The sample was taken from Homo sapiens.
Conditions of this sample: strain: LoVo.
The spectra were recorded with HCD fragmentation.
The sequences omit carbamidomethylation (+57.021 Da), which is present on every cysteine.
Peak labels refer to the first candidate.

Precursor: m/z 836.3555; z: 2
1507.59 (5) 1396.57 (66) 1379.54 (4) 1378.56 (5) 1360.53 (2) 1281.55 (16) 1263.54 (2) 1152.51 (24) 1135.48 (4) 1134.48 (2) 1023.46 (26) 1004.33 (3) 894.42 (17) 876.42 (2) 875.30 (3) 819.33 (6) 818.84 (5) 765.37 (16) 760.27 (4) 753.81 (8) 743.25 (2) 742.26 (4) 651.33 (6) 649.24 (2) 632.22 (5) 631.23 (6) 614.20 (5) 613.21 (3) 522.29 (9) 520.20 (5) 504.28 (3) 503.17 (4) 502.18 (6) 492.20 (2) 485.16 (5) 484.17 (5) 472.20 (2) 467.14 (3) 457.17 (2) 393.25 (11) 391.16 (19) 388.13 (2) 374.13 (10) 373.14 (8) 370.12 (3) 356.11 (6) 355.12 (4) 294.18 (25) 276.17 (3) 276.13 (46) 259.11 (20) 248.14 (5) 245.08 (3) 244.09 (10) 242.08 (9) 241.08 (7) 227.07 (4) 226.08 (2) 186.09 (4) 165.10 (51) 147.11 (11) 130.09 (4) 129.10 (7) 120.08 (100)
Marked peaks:
y1 147.11
y2 294.18
y3 393.25
y4 522.29
y5 651.33
y6 765.37
y7 894.42
y8 1023.46
y9 1152.51
y10 1281.55
y11 1396.57
b2 276.13
b3 391.16
b4 520.20
b5 649.24
y1-H2O 129.10
y1-NH3 130.09
y4-H2O 504.28
y9-NH3 1135.48
y10-H2O 1263.54
y11-H2O 1378.56
y11-NH3 1379.54
y12-H2O^2+ 753.81
b2-NH3 259.11
b4-NH3 503.17
b5-NH3 632.22
b12-H2O 1507.59
a2 248.14
int. DE-H2O 227.07
int. QD 244.09
int. DE 245.08
int. QDE-H2O 355.12
int. EEE-H2O 370.12
int. QDE 373.14
int. EEE 388.13
int. NEEV 472.20
immonium F 120.08
Peptide: FQDEEEENEEVFK
Est. probability: 0.99
Monoisotopic mass: 1670.6948 Da | Precursor error: +1.0 ppm | Species: Homo sapiens | Precursor neutral mass: 1670.696 Da